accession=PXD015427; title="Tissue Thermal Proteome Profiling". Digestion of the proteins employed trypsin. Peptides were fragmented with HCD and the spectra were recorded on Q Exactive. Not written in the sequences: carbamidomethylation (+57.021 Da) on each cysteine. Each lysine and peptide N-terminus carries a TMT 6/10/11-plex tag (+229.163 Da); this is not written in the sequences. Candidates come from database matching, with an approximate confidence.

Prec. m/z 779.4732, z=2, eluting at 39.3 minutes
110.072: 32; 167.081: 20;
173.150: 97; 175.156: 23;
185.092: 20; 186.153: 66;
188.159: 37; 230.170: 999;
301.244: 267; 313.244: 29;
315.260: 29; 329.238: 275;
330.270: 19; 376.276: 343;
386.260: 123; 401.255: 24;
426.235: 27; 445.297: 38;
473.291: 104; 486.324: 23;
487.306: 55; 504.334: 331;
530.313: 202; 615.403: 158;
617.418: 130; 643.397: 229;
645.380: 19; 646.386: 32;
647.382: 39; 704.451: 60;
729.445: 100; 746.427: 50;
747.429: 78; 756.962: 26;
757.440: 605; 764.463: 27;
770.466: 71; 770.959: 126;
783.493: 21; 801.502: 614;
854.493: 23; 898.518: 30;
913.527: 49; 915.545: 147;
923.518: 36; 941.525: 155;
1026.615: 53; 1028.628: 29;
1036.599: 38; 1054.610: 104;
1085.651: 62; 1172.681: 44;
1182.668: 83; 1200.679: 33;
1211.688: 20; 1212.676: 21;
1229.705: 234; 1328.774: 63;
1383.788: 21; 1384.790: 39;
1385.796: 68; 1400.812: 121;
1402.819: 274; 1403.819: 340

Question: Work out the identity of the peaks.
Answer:
376.28: y1+
504.33: y2+
617.42: y3+
704.45: y4+
801.50: y5+
401.26: y5++
915.55: y6+
1028.63: y7+
1085.65: y8+
1172.68: y9+
1229.71: y10+
329.24: b1+
386.26: b2+
473.29: b3+
530.31: b4+
643.40: b5+
757.44: b6+
854.49: b7+
941.53: b8+
1054.61: b9+
1182.67: b10+
486.32: y2-H2O+
487.31: y2-NH3+
783.49: y5-H2O+
898.52: y6-NH3+
1211.69: y10-H2O+
1212.68: y10-NH3+
923.52: b8-H2O+
1036.60: b9-H2O+
301.24: a1+
445.30: a3+
615.40: a5+
729.45: a6+
913.53: a8+
1026.62: a9+
770.47: precursor-H2O++
770.96: precursor-NH3++
167.08: int(PS-H2O)
185.09: int(PS)
426.24: int(PSIQ)
230.17: whole tag

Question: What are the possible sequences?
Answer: VGSGLNPSIQK, near certain, 99%

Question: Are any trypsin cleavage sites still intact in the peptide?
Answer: There are none.

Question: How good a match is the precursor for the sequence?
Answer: The theoretical m/z is 779.4719, which gives an error of +1.7 ppm.